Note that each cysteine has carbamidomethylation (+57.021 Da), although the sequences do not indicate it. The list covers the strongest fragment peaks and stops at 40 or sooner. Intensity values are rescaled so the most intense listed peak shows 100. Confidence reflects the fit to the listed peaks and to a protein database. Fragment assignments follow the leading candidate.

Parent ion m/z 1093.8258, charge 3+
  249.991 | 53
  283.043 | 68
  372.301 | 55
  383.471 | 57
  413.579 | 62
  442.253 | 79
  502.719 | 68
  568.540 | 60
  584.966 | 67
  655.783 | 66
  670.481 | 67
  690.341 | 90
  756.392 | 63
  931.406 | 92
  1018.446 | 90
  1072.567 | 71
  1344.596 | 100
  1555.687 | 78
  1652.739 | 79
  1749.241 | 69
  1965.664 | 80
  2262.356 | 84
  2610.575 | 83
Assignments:
- y6, 690.341
- b8, 931.406
- b9 +S, 1018.446
- b13, 1344.596
Best candidate: TVRDDQSESPSAAGQVSEEESGETINSDINK - 0.60

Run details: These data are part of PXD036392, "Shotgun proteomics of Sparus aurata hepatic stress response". Species of origin: Sparus aurata. Digestion was done with trypsin. These spectra were measured on Q Exactive.